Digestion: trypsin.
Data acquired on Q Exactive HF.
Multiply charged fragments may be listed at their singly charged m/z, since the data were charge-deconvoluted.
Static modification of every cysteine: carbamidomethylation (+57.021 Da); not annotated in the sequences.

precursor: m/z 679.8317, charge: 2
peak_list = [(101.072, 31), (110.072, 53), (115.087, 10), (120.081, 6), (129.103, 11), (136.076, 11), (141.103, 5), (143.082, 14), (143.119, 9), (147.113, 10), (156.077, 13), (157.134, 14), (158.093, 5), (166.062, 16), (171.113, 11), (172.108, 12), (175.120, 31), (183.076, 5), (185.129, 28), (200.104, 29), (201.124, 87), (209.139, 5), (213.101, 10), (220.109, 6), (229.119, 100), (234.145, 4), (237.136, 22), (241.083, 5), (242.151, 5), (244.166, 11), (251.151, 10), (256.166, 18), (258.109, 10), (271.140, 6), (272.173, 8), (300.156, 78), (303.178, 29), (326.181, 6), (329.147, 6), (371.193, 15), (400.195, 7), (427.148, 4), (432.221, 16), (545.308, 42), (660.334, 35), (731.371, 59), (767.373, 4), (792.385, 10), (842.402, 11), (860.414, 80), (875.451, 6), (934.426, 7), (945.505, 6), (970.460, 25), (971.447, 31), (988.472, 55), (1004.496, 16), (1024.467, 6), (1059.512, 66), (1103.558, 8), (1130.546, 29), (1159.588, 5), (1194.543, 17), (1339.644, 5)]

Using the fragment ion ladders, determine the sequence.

Precursor m/z 679.8317, charge 2+, neutral mass 1357.649 Da.

Reading the y ions from the C-terminus, with water plus a proton (19.018) as the start:
y1 175.120: +156.102 = R
y2 303.178: +128.058 = Q
y3 432.221: +129.043 = E
y4 545.308: +113.087 = L/I
y5 660.334: +115.026 = D
y6 731.371: +71.037 = A
y7 860.414: +129.043 = E
y8 988.472: +128.058 = Q
y9 1059.512: +71.040 = A
y10 1130.546: +71.034 = A
From the last y ion to the whole peptide (MH+): 228.11 = maybe D + L/I, or E + V, or M + P; order not shown

The b series goes from the N-terminus, and its starting value is a proton (1.007):
b2 229.119: +228.112 = maybe D + L/I, or E + V, or M + P; order not shown
b3 300.156: +71.037 = A
b4 371.193: +71.037 = A

From these steps alone: {228.112}AAQEADLEQR. Read L as L or I.

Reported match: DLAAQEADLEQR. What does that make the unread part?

- DL: calculated 228.111, observed 228.112
Total: 1357.647 Da calculated, 1357.649 Da from the precursor.

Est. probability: 99%
Annotated peaks: [(101.072, "imm. Q"), (115.087, "int AA-CO"), (143.082, "int AA"), (157.134, "int LA-CO"), (158.093, "y1-NH3"), (172.108, "int AQ-CO"), (175.120, "y1"), (185.129, "int LA"), (200.104, "int AQ"), (201.124, "a2"), (229.119, "b2"), (256.166, "int LAA"), (258.109, "int QE"), (271.140, "int AAQ"), (300.156, "b3"), (303.178, "y2"), (329.147, "int AQE"), (371.193, "b4"), (432.221, "y3"), (545.308, "y4"), (660.334, "y5"), (731.371, "y6"), (842.402, "y7-H2O"), (860.414, "y7"), (970.460, "y8-H2O"), (971.447, "y8-NH3"), (988.472, "y8"), (1059.512, "y9"), (1130.546, "y10")]